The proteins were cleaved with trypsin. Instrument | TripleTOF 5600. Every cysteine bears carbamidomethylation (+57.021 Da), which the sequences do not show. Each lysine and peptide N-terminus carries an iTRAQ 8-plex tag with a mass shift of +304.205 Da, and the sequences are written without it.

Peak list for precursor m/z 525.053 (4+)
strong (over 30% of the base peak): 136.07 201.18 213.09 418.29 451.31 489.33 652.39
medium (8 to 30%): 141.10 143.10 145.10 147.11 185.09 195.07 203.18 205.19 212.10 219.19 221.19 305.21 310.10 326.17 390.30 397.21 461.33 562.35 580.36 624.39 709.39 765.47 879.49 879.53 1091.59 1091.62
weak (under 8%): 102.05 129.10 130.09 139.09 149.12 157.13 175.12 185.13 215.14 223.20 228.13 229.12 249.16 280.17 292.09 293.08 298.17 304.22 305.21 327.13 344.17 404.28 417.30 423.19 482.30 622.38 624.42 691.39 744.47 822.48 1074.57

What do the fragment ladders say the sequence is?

The neutral mass of the precursor (m/z 525.053, 4+) is 2096.183 Da.

The y series goes from the C-terminus, and its starting value is water plus a proton (19.018):
y1 451.31: +432.29 = K(+304.21)
y2 580.36: +129.05 = E
y3 709.39: +129.03 = E
y4 822.48: +113.09 = L/I
From the last y ion up to MH+: 1274.71 = an unread stretch

For the b series, read from the N-terminus and start from a proton (1.007):
b1 418.29: +417.28 = L/I with the terminal +304.21
b2 489.33: +71.04 = A
b3 652.39: +163.06 = Y
b4 765.47: +113.08 = L/I
b5 879.53: +114.06 = N

b 879.53 plus y 822.48 differs from the neutral mass plus two protons by 396.19 = an unread stretch

These steps get as far as LAYLN(396.19 Da)LEEK, leaving the gaps open. Leu and Ile weigh the same, so both are written L.

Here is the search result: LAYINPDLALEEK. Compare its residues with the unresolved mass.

396.19 Da is PDLA, whose residues add up to 396.201.
Its calculated mass is 2096.198 Da, and the precursor gives 2096.183.

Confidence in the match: high
Interpreted peaks:
- E immonium, 102.05
- Y immonium, 136.07
- internal-LA-CO, 157.13
- internal-PD-CO, 185.09
- internal-LA, 185.13
- internal-NP, 212.10
- internal-PD, 213.09
- internal-IN, 228.13
- internal-DL, 229.12
- intact tag, 305.21
- internal-PDL, 326.17
- internal-NPD, 327.13
- a1, 390.30
- b1, 418.29
- y1, 451.31
- a2, 461.33
- b2, 489.33
- y2-H2O, 562.35
- y2, 580.36
- a3, 624.39
- b3, 652.39
- y3-H2O, 691.39
- y3, 709.39
- b4, 765.47
- y4, 822.48
- b5, 879.53
- b7-NH3, 1074.57
- b7, 1091.59